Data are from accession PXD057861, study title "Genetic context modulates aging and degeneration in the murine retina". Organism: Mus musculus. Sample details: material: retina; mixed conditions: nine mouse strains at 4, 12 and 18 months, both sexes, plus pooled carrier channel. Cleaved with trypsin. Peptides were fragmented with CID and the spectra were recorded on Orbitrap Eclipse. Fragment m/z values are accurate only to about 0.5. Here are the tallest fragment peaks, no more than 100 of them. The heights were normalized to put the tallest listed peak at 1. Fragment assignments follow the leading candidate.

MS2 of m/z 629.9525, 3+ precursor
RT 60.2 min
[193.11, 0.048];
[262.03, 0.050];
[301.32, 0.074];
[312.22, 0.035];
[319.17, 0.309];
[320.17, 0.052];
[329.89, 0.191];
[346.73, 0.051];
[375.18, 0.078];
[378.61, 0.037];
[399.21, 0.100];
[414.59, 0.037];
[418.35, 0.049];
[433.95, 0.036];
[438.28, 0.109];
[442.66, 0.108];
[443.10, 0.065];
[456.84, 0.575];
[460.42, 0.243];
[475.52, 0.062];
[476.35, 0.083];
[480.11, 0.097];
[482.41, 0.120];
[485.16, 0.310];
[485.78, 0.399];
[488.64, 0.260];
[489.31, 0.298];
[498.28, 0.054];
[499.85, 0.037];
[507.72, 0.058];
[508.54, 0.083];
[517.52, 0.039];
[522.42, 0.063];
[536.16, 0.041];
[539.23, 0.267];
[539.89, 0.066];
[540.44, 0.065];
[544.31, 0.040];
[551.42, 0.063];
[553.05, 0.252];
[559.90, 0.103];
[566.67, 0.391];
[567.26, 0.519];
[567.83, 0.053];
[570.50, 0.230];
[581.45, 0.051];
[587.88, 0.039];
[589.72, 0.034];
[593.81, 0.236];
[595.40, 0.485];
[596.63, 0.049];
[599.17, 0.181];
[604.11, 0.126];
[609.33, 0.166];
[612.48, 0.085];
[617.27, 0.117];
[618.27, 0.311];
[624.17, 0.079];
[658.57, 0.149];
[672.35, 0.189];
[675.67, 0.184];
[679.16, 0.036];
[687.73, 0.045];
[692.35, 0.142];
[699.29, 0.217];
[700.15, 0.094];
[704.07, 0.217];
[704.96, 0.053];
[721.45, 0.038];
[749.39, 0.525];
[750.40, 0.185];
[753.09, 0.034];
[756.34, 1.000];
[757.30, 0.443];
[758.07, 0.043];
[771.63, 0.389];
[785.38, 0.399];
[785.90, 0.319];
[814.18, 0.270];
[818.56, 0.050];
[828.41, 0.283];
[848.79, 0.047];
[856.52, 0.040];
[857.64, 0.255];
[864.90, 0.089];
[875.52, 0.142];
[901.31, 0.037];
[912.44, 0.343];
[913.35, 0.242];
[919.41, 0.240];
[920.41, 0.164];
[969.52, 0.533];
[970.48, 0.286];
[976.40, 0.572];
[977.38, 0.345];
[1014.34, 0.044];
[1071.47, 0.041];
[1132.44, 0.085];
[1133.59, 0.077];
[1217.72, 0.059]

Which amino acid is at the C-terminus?
R = arginine.

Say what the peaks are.
319.17 y3+
378.61 y7++
456.84 b6++
460.42 y8++
476.35 b7-H2O++
485.16 b7++
488.64 y9++
539.23 y5+
567.26 b8++
570.50 y10++
595.40 b9++
599.17 y11++
692.35 b4+
699.29 y6+
700.15 y6+ isotope
704.07 b11++
749.39 b5+
750.40 b5+ isotope
756.34 y7+
757.30 y7+ isotope
785.38 b12++
814.18 b13++
857.64 b14++
912.44 b6+
913.35 b6+ isotope
919.41 y8+
920.41 y8+ isotope
969.52 b7+
970.48 b7+ isotope
976.40 y9+
977.38 y9+ isotope
1132.44 b8+

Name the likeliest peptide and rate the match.
[TMTpro]-GLGC[Carbamidomethyl]GYGYGC[Carbamidomethyl]GYGSR (0.99)

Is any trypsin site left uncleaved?
Zero missed sites.

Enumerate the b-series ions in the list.
b4, b5, b6, b7, b8, b9, b11, b12, b13 and b14.

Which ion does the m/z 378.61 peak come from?
At m/z 378.61: y7++, corresponding to the last 7 residues (GCGYGSR), charge 2+.

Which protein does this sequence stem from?
Keratin-associated protein 6-5 (Krtap6-5, Q925H3), residues 43 to 57 (shared; other genes: 1).